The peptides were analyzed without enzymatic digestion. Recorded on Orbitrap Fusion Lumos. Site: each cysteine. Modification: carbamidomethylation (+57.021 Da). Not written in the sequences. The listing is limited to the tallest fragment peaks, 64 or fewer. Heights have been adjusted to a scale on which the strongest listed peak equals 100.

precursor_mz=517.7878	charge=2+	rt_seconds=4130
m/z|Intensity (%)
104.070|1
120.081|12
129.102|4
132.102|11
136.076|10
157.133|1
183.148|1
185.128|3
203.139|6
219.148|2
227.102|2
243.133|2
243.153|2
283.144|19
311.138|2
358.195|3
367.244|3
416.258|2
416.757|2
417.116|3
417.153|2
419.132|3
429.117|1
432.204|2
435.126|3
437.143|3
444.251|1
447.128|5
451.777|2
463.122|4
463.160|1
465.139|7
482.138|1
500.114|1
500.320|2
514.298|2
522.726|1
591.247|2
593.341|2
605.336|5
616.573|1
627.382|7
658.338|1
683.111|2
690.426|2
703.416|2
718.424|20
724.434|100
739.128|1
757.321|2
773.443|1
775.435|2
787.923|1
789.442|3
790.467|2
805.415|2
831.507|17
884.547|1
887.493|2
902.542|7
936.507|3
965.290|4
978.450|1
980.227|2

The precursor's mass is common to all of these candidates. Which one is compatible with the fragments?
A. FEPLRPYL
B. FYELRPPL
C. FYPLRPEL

Final answer: C, FYPLRPEL. The b and y ion matches total 3 for A, 5 for B and 8 for C.

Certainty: 99%
Marked peaks: y6 (724.434), a2 (283.144), imm. F (120.081), y1 (132.102), imm. Y (136.076), y5 (627.382), y3 (358.195), internal-PLR (367.244), y4 (514.298), y2-H2O (243.133), b2 (311.138), internal-PE (227.102), internal-PLRPE (593.341), y7 (887.493), y7^2+ (444.251)
Looks chimeric with: KPAGPPGILAL (2+, m/z 517.32): y2 (203.139), b7 (605.336), b8 (718.424), b9 (831.507), b10 (902.542)